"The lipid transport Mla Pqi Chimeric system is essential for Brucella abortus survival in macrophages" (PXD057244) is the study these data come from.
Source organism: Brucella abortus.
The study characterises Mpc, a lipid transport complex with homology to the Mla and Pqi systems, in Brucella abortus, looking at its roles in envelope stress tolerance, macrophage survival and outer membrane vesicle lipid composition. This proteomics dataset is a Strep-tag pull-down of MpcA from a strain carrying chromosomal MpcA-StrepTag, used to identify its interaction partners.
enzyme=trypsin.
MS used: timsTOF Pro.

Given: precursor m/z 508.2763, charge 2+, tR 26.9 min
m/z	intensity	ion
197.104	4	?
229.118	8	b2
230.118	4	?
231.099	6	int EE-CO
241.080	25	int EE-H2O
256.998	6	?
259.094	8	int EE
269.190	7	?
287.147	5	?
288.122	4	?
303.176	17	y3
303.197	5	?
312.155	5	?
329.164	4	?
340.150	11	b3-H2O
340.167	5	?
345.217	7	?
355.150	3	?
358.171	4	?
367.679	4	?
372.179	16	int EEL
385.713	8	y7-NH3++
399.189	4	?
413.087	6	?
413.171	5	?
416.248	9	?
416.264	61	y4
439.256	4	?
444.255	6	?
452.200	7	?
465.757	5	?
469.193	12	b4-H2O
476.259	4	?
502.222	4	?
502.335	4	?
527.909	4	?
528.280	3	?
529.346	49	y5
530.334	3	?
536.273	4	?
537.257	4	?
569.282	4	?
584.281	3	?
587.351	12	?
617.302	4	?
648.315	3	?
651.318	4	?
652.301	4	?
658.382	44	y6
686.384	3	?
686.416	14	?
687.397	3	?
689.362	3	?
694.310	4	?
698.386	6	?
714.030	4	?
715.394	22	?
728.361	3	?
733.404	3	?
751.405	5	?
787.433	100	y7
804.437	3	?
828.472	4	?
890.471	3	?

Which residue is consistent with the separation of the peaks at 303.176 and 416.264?
The interval measures 113.088 and matches leucine or isoleucine (L/I), residue mass 113.084.

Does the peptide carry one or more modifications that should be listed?
Modifications to report: none.

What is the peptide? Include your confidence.
EVEELIGRA
Confidence in the match: firm

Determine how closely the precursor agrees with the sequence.
The calculated m/z is 508.2746, so the error is +3.4 ppm.

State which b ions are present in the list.
b2.